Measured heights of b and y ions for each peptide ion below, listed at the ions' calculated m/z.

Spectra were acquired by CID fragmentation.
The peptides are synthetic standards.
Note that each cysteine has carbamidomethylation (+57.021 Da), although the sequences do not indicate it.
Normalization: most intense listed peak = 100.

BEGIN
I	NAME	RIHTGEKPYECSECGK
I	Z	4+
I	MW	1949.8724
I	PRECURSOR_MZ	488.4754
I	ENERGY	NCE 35
ProductMz | intensity (%) | assignment
136.422 | 0.3 | b3+++
147.113 | 3.1 | y1
170.105 | 0.4 | b4+++
182.586 | 1.3 | y3++
189.112 | 0.5 | b5+++
204.129 | 19.6 | b3++
204.134 | 19.6 | y2
247.107 | 1.0 | y4++
254.653 | 13.6 | b4++
270.192 | 13.4 | b2
274.824 | 1.4 | b7+++
283.164 | 3.5 | b5++
290.623 | 6.4 | y5++
307.175 | 2.2 | b8+++
347.685 | 6.6 | b6++
361.530 | 11.7 | b9+++
364.165 | 50.7 | y3
370.639 | 26.1 | y6++
404.544 | 42.4 | b10+++
407.251 | 62.5 | b3
411.733 | 9.1 | b7++
419.846 | 1.7 | y10+++
460.259 | 10.2 | b8++
462.860 | 3.5 | y11+++
493.208 | 21.3 | y4
508.299 | 4.4 | b4
515.550 | 50.0 | y13+++
529.912 | 16.2 | b13+++
541.791 | 10.1 | b9++
561.236 | 7.7 | y14+++
565.218 | 21.9 | y9++
565.320 | 21.9 | b5
580.240 | 100.0 | y5
583.256 | 10.0 | b14+++
602.263 | 18.3 | b15+++
606.312 | 19.6 | b10++
629.266 | 15.6 | y10++
686.327 | 8.7 | b11++
693.787 | 16.6 | y11++
694.363 | 16.1 | b6
722.298 | 69.4 | y12++
729.843 | 5.2 | b12++
740.270 | 92.6 | y6
772.821 | 36.0 | y13++
794.365 | 14.6 | b13++
822.458 | 1.4 | b7
841.351 | 0.5 | y14++
869.313 | 16.6 | y7
874.380 | 0.4 | b14++
902.891 | 0.2 | b15++
919.511 | 0.1 | b8
1032.376 | 2.1 | y8
1082.574 | 0.1 | b9
1129.429 | 8.0 | y9
1211.617 | 0.1 | b10
1257.524 | 0.1 | y10
1443.588 | 0.1 | y12
1544.636 | 0.1 | y13
END

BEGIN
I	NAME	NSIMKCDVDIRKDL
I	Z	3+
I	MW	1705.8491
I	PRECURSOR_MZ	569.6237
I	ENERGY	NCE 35
ProductMz | intensity (%) | assignment
202.082 | 5.9 | b2
247.129 | 6.5 | y2
266.166 | 2.9 | y4++
315.166 | 12.4 | b3
322.708 | 74.0 | y5++
375.224 | 6.4 | y3
380.222 | 6.3 | y6++
425.183 | 8.4 | b7++
429.756 | 91.3 | y7++
446.207 | 9.1 | b4
487.269 | 15.8 | y8++
532.231 | 48.1 | b9++
574.302 | 1.6 | b5
631.332 | 37.5 | y10++
644.409 | 10.1 | y5
696.852 | 100.0 | y11++
730.871 | 15.1 | b12++
734.332 | 3.5 | b6
753.394 | 67.7 | y12++
759.436 | 17.0 | y6
788.385 | 31.0 | b13++
796.910 | 8.4 | y13++
849.359 | 28.2 | b7
858.504 | 4.0 | y7
948.428 | 1.7 | b8
973.531 | 1.6 | y8
1063.455 | 16.1 | b9
1133.562 | 2.1 | y9
1176.539 | 0.1 | b10
END

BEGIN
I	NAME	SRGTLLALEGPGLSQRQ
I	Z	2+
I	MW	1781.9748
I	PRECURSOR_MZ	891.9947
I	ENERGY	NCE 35
ProductMz | intensity (%) | assignment
301.162 | 0.4 | b3
303.178 | 0.4 | y2
402.210 | 1.1 | b4
431.236 | 1.3 | y3
471.274 | 1.2 | b9++
486.249 | 0.1 | y9++
515.294 | 2.8 | b5
518.268 | 4.1 | y4
548.311 | 1.3 | b11++
578.309 | 0.4 | y11++
628.378 | 8.2 | b6
631.352 | 2.6 | y5
633.364 | 0.7 | b13++
688.374 | 2.3 | y6
691.394 | 0.1 | y13++
699.415 | 9.3 | b7
741.917 | 1.3 | y14++
770.428 | 1.4 | y15++
785.426 | 14.3 | y7
812.499 | 17.1 | b8
818.960 | 40.4 | b16++
842.448 | 100.0 | y8
848.479 | 2.4 | y16++
941.541 | 74.6 | b9
971.490 | 14.9 | y9
998.563 | 12.0 | b10
1084.575 | 16.0 | y10
1095.616 | 1.6 | b11
1152.637 | 4.7 | b12
1155.612 | 18.8 | y11
1265.721 | 9.1 | b13
1268.696 | 7.5 | y12
1352.753 | 4.0 | b14
1381.780 | 4.0 | y13
1480.812 | 4.0 | b15
1482.828 | 2.0 | y14
1539.849 | 14.0 | y15
1636.913 | 0.5 | b16
END

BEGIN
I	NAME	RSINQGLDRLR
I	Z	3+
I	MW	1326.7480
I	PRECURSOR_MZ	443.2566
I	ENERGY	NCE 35
ProductMz | intensity (%) | assignment
175.119 | 25.4 | y1
222.656 | 93.6 | y3++
236.137 | 4.4 | b4++
244.140 | 8.5 | b2
280.169 | 4.4 | y4++
288.203 | 18.7 | y2
300.167 | 7.2 | b5++
328.677 | 11.9 | b6++
336.711 | 2.0 | y5++
357.224 | 24.2 | b3
365.222 | 11.5 | y6++
385.219 | 3.7 | b7++
429.251 | 17.2 | y7++
471.267 | 28.6 | b4
486.273 | 9.3 | y8++
520.783 | 74.4 | b9++
559.331 | 4.4 | y4
577.325 | 42.2 | b10++
586.331 | 100.0 | y10++
599.326 | 6.2 | b5
656.347 | 28.4 | b6
672.415 | 1.8 | y5
729.437 | 2.4 | y6
769.432 | 3.5 | b7
884.458 | 30.1 | b8
END

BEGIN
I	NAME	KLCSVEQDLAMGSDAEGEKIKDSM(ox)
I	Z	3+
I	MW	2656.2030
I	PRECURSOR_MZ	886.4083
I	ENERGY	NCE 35
ProductMz | intensity (%) | assignment
253.085 | 5.6 | y2
305.149 | 0.9 | y5++
359.184 | 1.6 | b6++
368.112 | 7.4 | y3
369.197 | 6.1 | y6++
402.217 | 9.4 | b3
423.213 | 4.5 | b7++
462.229 | 21.9 | y8++
480.726 | 6.2 | b8++
489.249 | 5.3 | b4
496.207 | 30.1 | y4
526.750 | 7.7 | y9++
537.268 | 15.1 | b9++
562.269 | 43.8 | y10++
572.787 | 14.7 | b10++
588.317 | 21.7 | b5
609.291 | 32.4 | y5
619.782 | 10.9 | y11++
638.307 | 8.1 | b11++
663.298 | 14.5 | y12++
666.818 | 9.1 | b12++
691.809 | 39.2 | y13++
710.334 | 8.8 | b13++
717.360 | 25.1 | b6
737.386 | 63.3 | y6
757.329 | 54.3 | y14++
792.848 | 21.7 | y15++
803.366 | 18.4 | b15++
845.419 | 30.0 | b7
849.390 | 62.6 | y16++
867.887 | 17.0 | b16++
896.398 | 4.0 | b17++
906.903 | 10.7 | y17++
923.450 | 57.6 | y8
960.445 | 57.9 | b8
970.932 | 15.2 | y18++
1024.967 | 8.0 | b19++
1035.454 | 58.3 | y19++
1052.493 | 30.7 | y9
1073.530 | 46.1 | b9
1081.509 | 66.3 | b20++
1084.988 | 24.2 | y20++
1123.530 | 29.8 | y10
1128.504 | 64.2 | y21++
1144.567 | 79.0 | b10
1145.556 | 100.0 | b21++
1203.070 | 82.2 | b22++
1208.519 | 84.5 | y22++
1238.557 | 16.9 | y11
1246.586 | 14.1 | b23++
1265.061 | 68.3 | y23++
1275.607 | 31.6 | b11
1325.589 | 14.1 | y12
1332.629 | 9.9 | b12
1382.610 | 32.4 | y13
1419.661 | 6.0 | b13
1513.651 | 11.4 | y14
1534.688 | 22.1 | b14
1584.688 | 5.4 | y15
1605.725 | 4.5 | b15
1697.772 | 2.0 | y16
1734.767 | 9.4 | b16
1791.789 | 0.9 | b17
1812.799 | 1.5 | y17
1920.831 | 3.2 | b18
1940.858 | 0.2 | y18
END

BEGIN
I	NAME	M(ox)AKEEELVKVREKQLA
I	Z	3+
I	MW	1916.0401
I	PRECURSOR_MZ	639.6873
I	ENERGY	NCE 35
ProductMz | intensity (%) | assignment
203.139 | 5.0 | y2
219.080 | 5.4 | b2
230.150 | 0.3 | y4++
303.134 | 1.2 | b5++
331.198 | 4.6 | y3
347.175 | 3.9 | b3
367.655 | 1.3 | b6++
422.256 | 5.1 | y7++
424.197 | 5.9 | b7++
459.293 | 18.1 | y4
473.731 | 3.0 | b8++
476.217 | 8.0 | b4
486.303 | 21.3 | y8++
535.838 | 18.1 | y9++
537.779 | 13.7 | b9++
587.313 | 15.9 | b10++
592.380 | 21.5 | y10++
605.260 | 14.8 | b5
656.901 | 30.0 | y11++
665.363 | 12.4 | b11++
721.422 | 51.1 | y12++
729.885 | 44.0 | b12++
734.303 | 27.8 | b6
744.436 | 21.2 | y6
785.944 | 70.0 | y13++
793.932 | 100.0 | b13++
843.505 | 45.8 | y7
847.387 | 33.4 | b7
849.991 | 72.2 | y14++
857.961 | 35.9 | b14++
885.510 | 29.3 | y15++
914.503 | 2.9 | b15++
946.455 | 22.8 | b8
971.600 | 30.8 | y8
1070.668 | 6.4 | y9
1074.550 | 2.4 | b9
1173.618 | 0.9 | b10
1183.752 | 1.1 | y10
1312.795 | 0.5 | y11
1329.719 | 0.2 | b11
1441.837 | 0.4 | y12
1570.880 | 0.1 | y13
1586.857 | 0.1 | b13
END

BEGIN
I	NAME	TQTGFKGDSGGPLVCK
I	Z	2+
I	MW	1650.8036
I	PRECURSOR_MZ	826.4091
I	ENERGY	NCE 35
ProductMz | intensity (%) | assignment
230.114 | 0.1 | b2
307.143 | 31.0 | y2
331.161 | 2.5 | b3
388.183 | 2.5 | b4
406.212 | 11.7 | y3
409.215 | 0.4 | y8++
418.201 | 0.3 | b8++
466.729 | 0.8 | y9++
490.228 | 1.1 | b10++
495.240 | 0.7 | y10++
519.296 | 2.5 | y4
535.251 | 10.1 | b5
567.265 | 1.1 | b12++
616.349 | 11.7 | y5
623.807 | 3.9 | b13++
632.821 | 2.8 | y12++
661.332 | 11.9 | y13++
663.346 | 6.9 | b6
673.341 | 13.1 | b14++
673.370 | 13.1 | y6
711.856 | 76.0 | y14++
720.367 | 6.8 | b7
730.392 | 10.9 | y7
753.356 | 2.9 | b15++
817.424 | 100.0 | y8
835.394 | 16.6 | b8
922.427 | 4.4 | b9
932.451 | 7.9 | y9
979.448 | 2.7 | b10
989.472 | 75.3 | y10
1036.469 | 8.8 | b11
1117.567 | 32.7 | y11
1133.522 | 0.6 | b12
1246.606 | 15.5 | b13
1264.635 | 8.2 | y12
1321.657 | 12.1 | y13
1345.675 | 39.6 | b14
1422.705 | 13.8 | y14
1505.705 | 3.1 | b15
END

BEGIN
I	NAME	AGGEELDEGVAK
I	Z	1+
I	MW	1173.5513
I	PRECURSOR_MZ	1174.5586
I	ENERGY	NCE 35
ProductMz | intensity (%) | assignment
374.240 | 0.4 | y4
444.173 | 0.3 | b5
503.282 | 0.5 | y5
557.257 | 100.0 | b6
618.309 | 83.5 | y6
672.284 | 0.9 | b7
731.393 | 1.0 | y7
801.326 | 0.9 | b8
858.348 | 0.6 | b9
860.436 | 0.8 | y8
957.416 | 6.2 | b10
989.479 | 0.9 | y9
1028.453 | 5.3 | b11
1046.500 | 10.8 | y10
1103.521 | 0.7 | y11
END

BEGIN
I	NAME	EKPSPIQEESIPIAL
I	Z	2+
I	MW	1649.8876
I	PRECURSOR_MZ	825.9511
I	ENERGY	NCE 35
ProductMz | intensity (%) | assignment
258.145 | 0.6 | b2
316.223 | 0.2 | y3
355.198 | 0.6 | b3
413.276 | 56.2 | y4
442.230 | 1.5 | b4
455.237 | 0.1 | b8++
519.759 | 0.1 | b9++
526.360 | 2.1 | y5
539.282 | 3.4 | b5
563.275 | 0.2 | b10++
613.392 | 0.9 | y6
619.817 | 1.0 | b11++
652.366 | 6.9 | b6
668.343 | 6.1 | b12++
724.885 | 15.9 | b13++
742.435 | 5.9 | y7
760.404 | 15.2 | b14++
780.425 | 4.9 | b7
871.477 | 1.7 | y8
909.468 | 3.8 | b8
999.536 | 2.9 | y9
1038.510 | 4.1 | b9
1112.620 | 0.1 | y10
1125.542 | 2.7 | b10
1209.672 | 2.1 | y11
1238.626 | 100.0 | b11
1296.705 | 0.1 | y12
1335.679 | 0.3 | b12
1393.757 | 9.8 | y13
1448.763 | 1.9 | b13
1519.800 | 0.1 | b14
END

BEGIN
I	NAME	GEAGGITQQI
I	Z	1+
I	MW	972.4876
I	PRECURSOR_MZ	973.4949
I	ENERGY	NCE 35
ProductMz | intensity (%) | assignment
315.130 | 1.0 | b4
372.151 | 2.1 | b5
388.219 | 7.5 | y3
485.235 | 15.3 | b6
489.267 | 33.7 | y4
586.283 | 16.7 | b7
602.351 | 3.9 | y5
659.372 | 4.9 | y6
714.342 | 56.4 | b8
716.394 | 22.3 | y7
787.431 | 50.6 | y8
842.400 | 100.0 | b9
916.473 | 0.7 | y9
END